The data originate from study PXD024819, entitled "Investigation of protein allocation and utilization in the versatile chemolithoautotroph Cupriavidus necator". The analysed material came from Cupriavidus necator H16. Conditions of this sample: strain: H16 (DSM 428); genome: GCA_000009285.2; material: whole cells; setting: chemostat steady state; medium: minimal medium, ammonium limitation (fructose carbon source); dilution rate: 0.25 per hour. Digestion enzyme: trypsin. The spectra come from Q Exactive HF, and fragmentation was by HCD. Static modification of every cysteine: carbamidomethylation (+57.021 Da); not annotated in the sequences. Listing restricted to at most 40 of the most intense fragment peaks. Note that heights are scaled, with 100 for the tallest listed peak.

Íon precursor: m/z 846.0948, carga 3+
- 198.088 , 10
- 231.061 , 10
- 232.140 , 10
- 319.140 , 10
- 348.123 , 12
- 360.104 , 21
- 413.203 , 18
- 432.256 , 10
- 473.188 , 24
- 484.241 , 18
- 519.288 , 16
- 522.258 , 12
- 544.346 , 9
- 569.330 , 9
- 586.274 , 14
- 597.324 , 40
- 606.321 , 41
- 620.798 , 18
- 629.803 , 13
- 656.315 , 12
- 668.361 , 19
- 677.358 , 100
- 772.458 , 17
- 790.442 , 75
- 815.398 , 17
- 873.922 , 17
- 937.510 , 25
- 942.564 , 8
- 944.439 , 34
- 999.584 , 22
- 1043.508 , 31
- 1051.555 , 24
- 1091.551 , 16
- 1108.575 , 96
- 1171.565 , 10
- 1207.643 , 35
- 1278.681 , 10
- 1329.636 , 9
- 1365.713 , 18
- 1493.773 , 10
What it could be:
1. PSLDALAM[Oxidation]EVQSAVGNFIASSSLGR | 0.99
PTMs: oxidation on M8; Formula: C108H178N30O38S; Monoisotopic mass: 2535.2639 Da; Share of listed intensity explained: 78%; Cleavages seen: 19 of 24; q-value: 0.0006; From protein: Type IV pilus assembly protein PilM (pilM, A0AAE6DI99); Organism: Cupriavidus necator; Neutral mass: 2535.263 Da
Labelled peaks: 232.140 y2; 319.140 int GNF; 348.123 int AM[Oxidation]E; 413.203 b4; 432.256 y4; 484.241 b5; 519.288 y5; 569.330 a6; 597.324 b6; 606.321 y6; 668.361 b7; 677.358 y7; 790.442 y8; 815.398 b8; 937.510 y9; 944.439 b9; 1043.508 b10; 1051.555 y10; 1091.551 y11-17; 1108.575 y11; 1171.565 b11; 1207.643 y12; 1278.681 y13; 1329.636 b13; 1365.713 y14; 1493.773 y15